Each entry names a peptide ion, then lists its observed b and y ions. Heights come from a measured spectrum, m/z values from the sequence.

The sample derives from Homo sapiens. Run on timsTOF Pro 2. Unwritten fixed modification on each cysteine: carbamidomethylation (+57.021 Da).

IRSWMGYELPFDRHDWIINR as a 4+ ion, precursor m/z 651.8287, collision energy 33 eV
> (289.162) 40 (y2)
> (402.246) 25 (y3)
> (512.239) 33 (b8++)
> (612.815) 36 (y9++)
> (701.409) 25 (y5)
> (731.366) 16 (b6)
> (734.876) 75 (y11++)
> (791.418) 100 (y12++)
> (816.436) 21 (y6)
> (894.429) 44 (b7)
> (965.982) 30 (y15++)
> (1023.472) 25 (b8)
> (1136.556) 27 (b9)

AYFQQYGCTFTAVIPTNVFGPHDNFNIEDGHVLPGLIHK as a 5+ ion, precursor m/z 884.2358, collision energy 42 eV
> (235.108) 34 (b2)
> (510.235) 65 (b4)
> (535.827) 79 (y10++)
> (593.341) 79 (y11++)
> (638.293) 60 (b5)
> (657.862) 100 (y12++)
> (664.414) 73 (y6)
> (777.498) 38 (y7)
> (801.357) 44 (b6)
> (858.378) 38 (b7)
> (876.567) 85 (y8)
> (1018.409) 30 (b8)
> (1070.647) 55 (y10)
> (1076.550) 60 (y19++)
> (1105.061) 52 (y20++)
> (1119.456) 42 (b9)
> (1178.595) 69 (y21++)
> (1266.525) 21 (b10)
> (1384.201) 44 (y25++)
> (1438.661) 32 (b25++)

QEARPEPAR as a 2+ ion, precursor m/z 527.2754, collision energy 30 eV
> (258.108) 40 (b2)
> (343.209) 55 (y3)
> (485.247) 65 (b4)
> (569.304) 39 (y5)
> (711.342) 100 (b6)
> (879.432) 45 (b8)

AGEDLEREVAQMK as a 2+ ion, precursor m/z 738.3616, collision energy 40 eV
> (278.153) 73 (y2)
> (406.212) 21 (y3)
> (477.249) 63 (y4)
> (576.317) 20 (y5)
> (615.262) 61 (b6)
> (771.363) 46 (b7)
> (900.406) 17 (b8)
> (990.504) 35 (y8)
> (999.474) 46 (b9)
> (1070.511) 100 (b10)
> (1103.588) 72 (y9)
> (1198.570) 63 (b11)
> (1329.610) 67 (b12)
> (1404.679) 65 (y12)